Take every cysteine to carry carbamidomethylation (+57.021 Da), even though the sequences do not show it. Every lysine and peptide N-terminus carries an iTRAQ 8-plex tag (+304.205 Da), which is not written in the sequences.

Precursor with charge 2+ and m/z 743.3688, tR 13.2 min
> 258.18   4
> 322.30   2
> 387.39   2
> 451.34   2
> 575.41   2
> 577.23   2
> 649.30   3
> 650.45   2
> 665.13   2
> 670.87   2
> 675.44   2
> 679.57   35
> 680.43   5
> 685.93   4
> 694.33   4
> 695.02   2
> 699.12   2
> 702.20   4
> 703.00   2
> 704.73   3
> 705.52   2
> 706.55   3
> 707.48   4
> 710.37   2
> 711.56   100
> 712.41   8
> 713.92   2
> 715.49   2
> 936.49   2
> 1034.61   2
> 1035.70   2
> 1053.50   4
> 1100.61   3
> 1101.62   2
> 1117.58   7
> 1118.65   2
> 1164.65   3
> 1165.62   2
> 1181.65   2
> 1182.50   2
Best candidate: M[Oxidation]QQEVVEM[Oxidation]R, 0.90
Elemental formula: C53[13C]7H104N17[15N]O21S2
Calculated mass: 1484.7270 Da
Precursor mass error: -2.7 ppm
Intensity explained: 7%
Backbone bonds with an ion: 4 of 8
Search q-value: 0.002
From protein: TPX2, microtubule-associated protein homolog (Xenopus laevis) (Predicted), isoform CRA_a (Tpx2, A6KHR8)
Location: 221-229
Peak labels:
> 258.18   4 [unassigned]
> 322.30   2 [y2]
> 387.39   2 [unassigned]
> 451.34   2 [y3]
> 575.41   2 [unassigned]
> 577.23   2 [unassigned]
> 649.30   3 [y5]
> 650.45   2 [unassigned]
> 665.13   2 [unassigned]
> 670.87   2 [unassigned]
> 675.44   2 [unassigned]
> 679.57   35 [unassigned]
> 680.43   5 [unassigned]
> 685.93   4 [unassigned]
> 694.33   4 [unassigned]
> 695.02   2 [unassigned]
> 699.12   2 [unassigned]
> 702.20   4 [unassigned]
> 703.00   2 [unassigned]
> 704.73   3 [unassigned]
> 705.52   2 [unassigned]
> 706.55   3 [unassigned]
> 707.48   4 [unassigned]
> 710.37   2 [unassigned]
> 711.56   100 [unassigned]
> 712.41   8 [unassigned]
> 713.92   2 [unassigned]
> 715.49   2 [unassigned]
> 936.49   2 [unassigned]
> 1034.61   2 [y8]
> 1035.70   2 [b6]
> 1053.50   4 [unassigned]
> 1100.61   3 [unassigned]
> 1101.62   2 [unassigned]
> 1117.58   7 [unassigned]
> 1118.65   2 [unassigned]
> 1164.65   3 [b7]
> 1165.62   2 [b7 13C]
> 1181.65   2 [unassigned]
> 1182.50   2 [unassigned]

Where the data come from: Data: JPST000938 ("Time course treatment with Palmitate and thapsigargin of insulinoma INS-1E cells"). Biological source: Rattus rattus. Sample conditions: material: INS-1E insulinoma cells; strain: INS-1E. Protease: trypsin. The mass spectrometer used was LTQ Orbitrap Velos, with CID as the fragmentation method. Fragment m/z values are accurate only to about 0.5.